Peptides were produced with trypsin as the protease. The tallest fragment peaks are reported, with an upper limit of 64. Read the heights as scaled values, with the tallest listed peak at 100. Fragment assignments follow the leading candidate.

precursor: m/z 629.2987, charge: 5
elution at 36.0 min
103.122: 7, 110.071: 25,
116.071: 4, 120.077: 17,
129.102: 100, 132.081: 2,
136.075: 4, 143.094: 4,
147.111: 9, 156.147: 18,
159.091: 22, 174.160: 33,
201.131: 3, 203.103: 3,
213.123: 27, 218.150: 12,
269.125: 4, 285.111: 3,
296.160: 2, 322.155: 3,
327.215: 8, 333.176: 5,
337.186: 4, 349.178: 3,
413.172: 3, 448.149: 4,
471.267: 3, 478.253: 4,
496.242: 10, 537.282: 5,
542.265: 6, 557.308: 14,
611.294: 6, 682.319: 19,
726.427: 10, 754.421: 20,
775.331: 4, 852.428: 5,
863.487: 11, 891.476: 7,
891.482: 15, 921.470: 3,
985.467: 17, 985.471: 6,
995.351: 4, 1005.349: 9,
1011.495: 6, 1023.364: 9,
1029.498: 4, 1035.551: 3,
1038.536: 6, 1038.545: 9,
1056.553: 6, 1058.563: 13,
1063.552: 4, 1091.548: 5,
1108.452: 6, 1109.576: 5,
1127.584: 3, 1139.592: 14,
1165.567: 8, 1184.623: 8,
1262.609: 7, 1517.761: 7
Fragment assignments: 147.111 is y1, 218.150 is y2, 333.176 is y3, 496.242 is y4, 682.319 is y5, 852.428 is y7, 471.267 is b4, 754.421 is b7, 891.482 is b8, 1038.545 is b9, 1139.592 is b10, 1517.761 is b14, 129.102 is y1-H2O, 726.427 is a7, 863.487 is a8, 269.125 is int PNG, 110.071 is imm(H), 136.075 is imm(Y), 159.091 is imm(W)
Putative peptide: SLNRPSVHFTPSHGWM[+15.9949]NDPNGLWYDAK - 0.70; alternatively SLNRPSVHFTPSHGWMNDP[+15.9949]NGLWYDAK - 0.15; alternatively other - 0.15
The peaks do not settle the modification site.